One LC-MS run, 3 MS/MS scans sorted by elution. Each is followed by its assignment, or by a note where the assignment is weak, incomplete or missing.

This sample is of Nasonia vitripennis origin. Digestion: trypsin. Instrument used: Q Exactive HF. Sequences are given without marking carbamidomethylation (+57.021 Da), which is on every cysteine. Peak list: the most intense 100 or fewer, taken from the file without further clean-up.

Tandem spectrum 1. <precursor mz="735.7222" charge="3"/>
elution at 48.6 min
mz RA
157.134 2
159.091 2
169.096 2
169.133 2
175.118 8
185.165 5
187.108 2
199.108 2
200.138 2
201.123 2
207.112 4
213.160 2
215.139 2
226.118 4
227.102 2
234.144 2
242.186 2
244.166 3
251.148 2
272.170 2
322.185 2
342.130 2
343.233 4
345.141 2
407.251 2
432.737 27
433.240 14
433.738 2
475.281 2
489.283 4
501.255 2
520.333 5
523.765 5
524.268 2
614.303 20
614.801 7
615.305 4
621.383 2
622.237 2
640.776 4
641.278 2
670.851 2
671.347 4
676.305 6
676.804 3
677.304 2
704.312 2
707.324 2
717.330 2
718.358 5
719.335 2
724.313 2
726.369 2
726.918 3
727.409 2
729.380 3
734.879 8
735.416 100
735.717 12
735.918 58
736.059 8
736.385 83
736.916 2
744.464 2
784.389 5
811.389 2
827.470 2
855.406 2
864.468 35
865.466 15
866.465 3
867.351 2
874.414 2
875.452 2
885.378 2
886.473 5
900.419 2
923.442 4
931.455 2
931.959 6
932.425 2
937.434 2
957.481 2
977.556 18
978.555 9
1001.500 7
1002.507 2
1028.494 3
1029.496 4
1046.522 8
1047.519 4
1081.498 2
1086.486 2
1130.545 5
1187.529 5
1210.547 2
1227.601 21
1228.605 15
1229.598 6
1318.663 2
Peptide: RHLLTQDLPEDWDKNPVK via the M+1 peak (high, 99%)
Elemental formula: C98H154N28O30 | Share of listed intensity explained: 38% | Backbone bonds with an ion: 9 of 17 | Species: Nasonia vitripennis
Matched peaks: 343.233 = y3+, 886.473 = y7+, 1001.500 = y8+, 501.255 = y8++, 1130.545 = y9+, 1227.601 = y10+, 614.303 = y10++, 670.851 = y11++, 407.251 = b3+, 520.333 = b4+, 621.383 = b5+, 864.468 = b7+, 432.737 = b7++, 977.556 = b8+, 489.283 = b8++, 1318.663 = b11+, 931.455 = b15++, 729.380 = precursor-H2O+++, 199.108 = internal PE-CO, 215.139 = internal LT, 227.102 = internal PE, 251.148 = internal HL, 342.130 = internal PED, 345.141 = internal TQD, 159.091 = Imm-W, 433.240 = b7++ isotope, 433.738 = b7++ 2nd isotope, 614.801 = y10++ isotope, 615.305 = y10++ 2nd isotope, 671.347 = y11++ isotope, 865.466 = b7+ isotope, 866.465 = b7+ 2nd isotope, 931.959 = b15++ isotope, 978.555 = b8+ isotope, 1002.507 = y8+ isotope, 1228.605 = y10+ isotope, 1229.598 = y10+ 2nd isotope

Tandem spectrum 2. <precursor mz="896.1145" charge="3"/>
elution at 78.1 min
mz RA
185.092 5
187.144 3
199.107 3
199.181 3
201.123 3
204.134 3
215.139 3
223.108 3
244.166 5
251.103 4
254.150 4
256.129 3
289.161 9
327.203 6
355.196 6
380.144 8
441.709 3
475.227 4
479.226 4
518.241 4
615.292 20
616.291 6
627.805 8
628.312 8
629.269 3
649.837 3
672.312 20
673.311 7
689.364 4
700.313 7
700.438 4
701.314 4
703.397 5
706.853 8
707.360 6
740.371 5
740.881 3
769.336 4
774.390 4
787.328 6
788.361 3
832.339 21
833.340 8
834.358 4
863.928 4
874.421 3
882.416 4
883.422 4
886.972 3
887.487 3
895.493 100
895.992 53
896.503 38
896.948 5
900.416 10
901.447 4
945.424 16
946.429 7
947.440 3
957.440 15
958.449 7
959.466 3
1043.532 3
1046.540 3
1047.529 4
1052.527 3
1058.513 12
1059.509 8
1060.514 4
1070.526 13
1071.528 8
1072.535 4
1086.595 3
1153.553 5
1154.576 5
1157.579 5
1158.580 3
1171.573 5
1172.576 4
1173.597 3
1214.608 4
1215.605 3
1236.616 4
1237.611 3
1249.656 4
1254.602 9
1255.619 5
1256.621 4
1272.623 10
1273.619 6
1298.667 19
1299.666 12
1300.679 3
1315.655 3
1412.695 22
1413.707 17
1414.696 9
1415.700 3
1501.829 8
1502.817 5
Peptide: HSEQFASLGLTTPTGVLLCGPPGCGK via the M+2 peak (high, 99%)
Elemental formula: C116H186N32O37S2 | Share of listed intensity explained: 49% | Backbone bonds with an ion: 18 of 25
Matched peaks: 204.134 = y2+, 518.241 = y5+, 615.292 = y6+, 672.312 = y7+, 832.339 = y8+, 945.424 = y9+, 1058.513 = y10+, 1157.579 = y11+, 1214.608 = y12+, 1315.655 = y13+, 1412.695 = y14+, 706.853 = y14++, 629.269 = b5+, 700.313 = b6+, 787.328 = b7+, 900.416 = b8+, 957.440 = b9+, 479.226 = b9++, 1070.526 = b10+, 1171.573 = b11+, 1272.623 = b12+, 769.336 = b7-H2O+, 882.416 = b8-H2O+, 441.709 = b8-H2O++, 1052.527 = b10-H2O+, 1153.553 = b11-H2O+, 1254.602 = b12-H2O+, 627.805 = b12-H2O++, 628.312 = b12-NH3++, 187.144 = internal LT-CO, 199.107 = internal TP, 201.123 = internal SL, 215.139 = internal LT, 256.129 = internal PTG, 355.196 = internal PTGV, 616.291 = y6+ isotope, 673.311 = y7+ isotope, 701.314 = b6+ isotope, 707.360 = y14++ isotope, 833.340 = y8+ isotope, 883.422 = b8-H2O+ isotope, 946.429 = y9+ isotope, 947.440 = y9+ 2nd isotope, 958.449 = b9+ isotope, 1059.509 = y10+ isotope, 1060.514 = y10+ 2nd isotope, 1071.528 = b10+ isotope, 1072.535 = b10+ 2nd isotope, 1158.580 = y11+ isotope, 1172.576 = b11+ isotope, 1215.605 = y12+ isotope, 1273.619 = b12+ isotope, 1413.707 = y14+ isotope

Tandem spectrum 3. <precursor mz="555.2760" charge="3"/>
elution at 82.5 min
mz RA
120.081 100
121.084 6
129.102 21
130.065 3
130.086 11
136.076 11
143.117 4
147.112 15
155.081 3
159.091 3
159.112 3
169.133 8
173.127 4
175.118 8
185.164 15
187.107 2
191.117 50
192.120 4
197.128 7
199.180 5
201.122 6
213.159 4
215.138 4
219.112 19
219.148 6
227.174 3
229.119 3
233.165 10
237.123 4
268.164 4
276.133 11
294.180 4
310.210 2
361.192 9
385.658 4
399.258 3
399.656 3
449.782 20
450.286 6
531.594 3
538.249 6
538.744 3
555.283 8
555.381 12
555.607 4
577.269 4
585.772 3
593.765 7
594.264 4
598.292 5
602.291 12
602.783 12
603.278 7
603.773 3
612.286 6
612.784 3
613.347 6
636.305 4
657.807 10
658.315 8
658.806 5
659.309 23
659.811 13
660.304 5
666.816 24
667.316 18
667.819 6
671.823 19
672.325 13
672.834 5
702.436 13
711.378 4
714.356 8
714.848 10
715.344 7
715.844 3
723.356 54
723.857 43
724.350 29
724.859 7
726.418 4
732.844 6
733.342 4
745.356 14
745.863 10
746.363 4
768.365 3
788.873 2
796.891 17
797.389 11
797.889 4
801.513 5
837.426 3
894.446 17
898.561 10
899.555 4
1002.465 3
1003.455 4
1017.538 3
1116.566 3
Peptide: no peptide assigned